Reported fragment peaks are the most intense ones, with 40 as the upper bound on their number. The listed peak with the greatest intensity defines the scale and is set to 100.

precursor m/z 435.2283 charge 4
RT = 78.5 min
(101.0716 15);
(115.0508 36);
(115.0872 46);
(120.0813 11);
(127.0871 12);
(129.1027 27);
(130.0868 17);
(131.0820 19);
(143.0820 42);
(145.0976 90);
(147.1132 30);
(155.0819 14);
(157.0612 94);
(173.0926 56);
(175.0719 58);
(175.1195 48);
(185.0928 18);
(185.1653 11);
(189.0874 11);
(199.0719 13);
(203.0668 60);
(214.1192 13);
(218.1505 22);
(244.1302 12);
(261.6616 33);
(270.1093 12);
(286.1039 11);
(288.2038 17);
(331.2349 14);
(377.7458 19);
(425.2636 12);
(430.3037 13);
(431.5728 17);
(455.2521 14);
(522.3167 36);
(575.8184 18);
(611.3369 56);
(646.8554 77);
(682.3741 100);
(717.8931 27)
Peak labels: 101.0716 (immonium Q), 115.0872 (internal-AA-CO), 143.0820 (internal-AA), 145.0976 (internal-TA-CO), 155.0819 (internal-TA-H2O), 173.0926 (internal-TA), 175.0719 (a2), 175.1195 (y1), 203.0668 (b2), 214.1192 (internal-AAA), 244.1302 (internal-TAA), 261.6616 (y4²⁺), 286.1039 (b3-H2O), 288.2038 (y2), 425.2636 (y3), 431.5728 (y11³⁺), 455.2521 (y12³⁺), 522.3167 (y4), 575.8184 (y9²⁺), 611.3369 (y10²⁺), 646.8554 (y11²⁺), 682.3741 (y12²⁺), 717.8931 (y13²⁺)
First choice: SDTAAAAVRQMNPHIR
How sure: 99%
Modifications: none; Molecular formula: C71H120N26O23S; Calculated monoisotopic mass: 1736.8740 Da; Error: +5.8 ppm; Matched intensity: 70%; Cleavages seen: 10 of 15; Protein: Ubiquitin-like modifier-activating enzyme 1 (UBA1, P22314); Neutral mass: 1736.884 Da; Order not fixed by the main ion series: S1-D2, V8-N12

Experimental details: organism=Homo sapiens. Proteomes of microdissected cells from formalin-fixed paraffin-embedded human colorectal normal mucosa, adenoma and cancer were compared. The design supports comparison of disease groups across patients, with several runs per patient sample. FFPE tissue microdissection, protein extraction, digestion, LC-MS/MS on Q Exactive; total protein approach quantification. Sample details: material: colorectal tissue, microdissected cells (FFPE); clinical group: cancer. Protease for the digest: trypsin. Fragmentation | HCD.